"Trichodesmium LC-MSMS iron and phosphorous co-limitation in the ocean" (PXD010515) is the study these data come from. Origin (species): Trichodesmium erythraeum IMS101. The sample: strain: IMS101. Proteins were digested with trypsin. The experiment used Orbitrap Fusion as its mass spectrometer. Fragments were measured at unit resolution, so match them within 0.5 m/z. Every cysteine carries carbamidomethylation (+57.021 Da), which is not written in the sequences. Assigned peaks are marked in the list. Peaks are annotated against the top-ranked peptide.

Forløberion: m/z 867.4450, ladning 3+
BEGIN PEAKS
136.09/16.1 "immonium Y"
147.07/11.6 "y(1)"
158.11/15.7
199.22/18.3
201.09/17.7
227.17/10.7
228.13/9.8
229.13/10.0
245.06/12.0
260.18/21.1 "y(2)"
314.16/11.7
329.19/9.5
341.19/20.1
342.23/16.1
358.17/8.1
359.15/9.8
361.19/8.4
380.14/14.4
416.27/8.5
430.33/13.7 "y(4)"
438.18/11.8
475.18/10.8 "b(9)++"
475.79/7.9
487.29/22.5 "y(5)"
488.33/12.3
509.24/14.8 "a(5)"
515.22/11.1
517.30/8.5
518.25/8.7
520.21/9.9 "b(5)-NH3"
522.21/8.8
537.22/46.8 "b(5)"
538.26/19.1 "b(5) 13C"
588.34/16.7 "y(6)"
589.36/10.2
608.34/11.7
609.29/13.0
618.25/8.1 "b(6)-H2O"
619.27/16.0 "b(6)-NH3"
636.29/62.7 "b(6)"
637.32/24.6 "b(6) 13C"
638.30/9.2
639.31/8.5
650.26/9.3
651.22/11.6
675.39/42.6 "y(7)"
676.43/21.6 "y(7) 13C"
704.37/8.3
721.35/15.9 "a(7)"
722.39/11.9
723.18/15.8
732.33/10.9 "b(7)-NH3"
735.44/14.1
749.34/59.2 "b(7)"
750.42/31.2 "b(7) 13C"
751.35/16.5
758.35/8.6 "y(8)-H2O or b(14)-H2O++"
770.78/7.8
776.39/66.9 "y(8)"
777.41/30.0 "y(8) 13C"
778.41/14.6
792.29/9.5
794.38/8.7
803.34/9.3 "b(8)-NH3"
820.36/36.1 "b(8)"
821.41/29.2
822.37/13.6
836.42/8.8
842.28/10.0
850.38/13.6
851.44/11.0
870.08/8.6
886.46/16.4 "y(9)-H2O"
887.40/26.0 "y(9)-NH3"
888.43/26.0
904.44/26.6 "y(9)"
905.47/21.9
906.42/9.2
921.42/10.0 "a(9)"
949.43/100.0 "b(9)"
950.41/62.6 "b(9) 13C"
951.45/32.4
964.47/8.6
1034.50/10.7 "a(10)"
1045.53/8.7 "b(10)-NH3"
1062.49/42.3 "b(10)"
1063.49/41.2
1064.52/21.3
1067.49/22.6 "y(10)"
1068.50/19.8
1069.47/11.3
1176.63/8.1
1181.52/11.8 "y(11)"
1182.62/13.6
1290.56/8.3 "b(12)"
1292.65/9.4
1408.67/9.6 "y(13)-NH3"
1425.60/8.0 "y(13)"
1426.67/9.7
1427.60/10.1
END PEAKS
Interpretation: VGNHEVIAELLDENYQTSTGGIIK
ID confidence: high
Formula: C113H182N30O40 | Precursor error: +0.1 ppm | Explained intensity: 56% | Protein: DNA-directed RNA polymerase subunit beta' (rpoC2, Q110H3)